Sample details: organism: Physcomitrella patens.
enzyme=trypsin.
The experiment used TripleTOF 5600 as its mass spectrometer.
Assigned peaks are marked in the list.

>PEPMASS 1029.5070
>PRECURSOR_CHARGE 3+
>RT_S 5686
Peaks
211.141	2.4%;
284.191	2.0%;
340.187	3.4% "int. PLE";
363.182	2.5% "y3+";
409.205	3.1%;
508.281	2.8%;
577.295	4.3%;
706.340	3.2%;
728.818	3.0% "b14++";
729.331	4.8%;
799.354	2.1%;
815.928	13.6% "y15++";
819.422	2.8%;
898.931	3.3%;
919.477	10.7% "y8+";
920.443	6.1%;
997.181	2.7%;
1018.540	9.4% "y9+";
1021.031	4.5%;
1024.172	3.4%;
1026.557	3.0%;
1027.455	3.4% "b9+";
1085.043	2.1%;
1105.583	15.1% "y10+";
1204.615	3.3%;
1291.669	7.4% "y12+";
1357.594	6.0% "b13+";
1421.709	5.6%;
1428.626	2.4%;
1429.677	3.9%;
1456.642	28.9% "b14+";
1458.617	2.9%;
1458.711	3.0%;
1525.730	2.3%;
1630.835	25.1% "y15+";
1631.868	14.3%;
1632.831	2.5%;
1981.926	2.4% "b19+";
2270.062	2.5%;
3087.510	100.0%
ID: ISEEREPADGESGVPLESVSVTIQDVESK
Est. probability: 0.90
Could also be: none found
Calculated monoisotopic mass: 3085.4939 Da
Bond coverage: 8 of 28
Precursor neutral mass: 3085.499 Da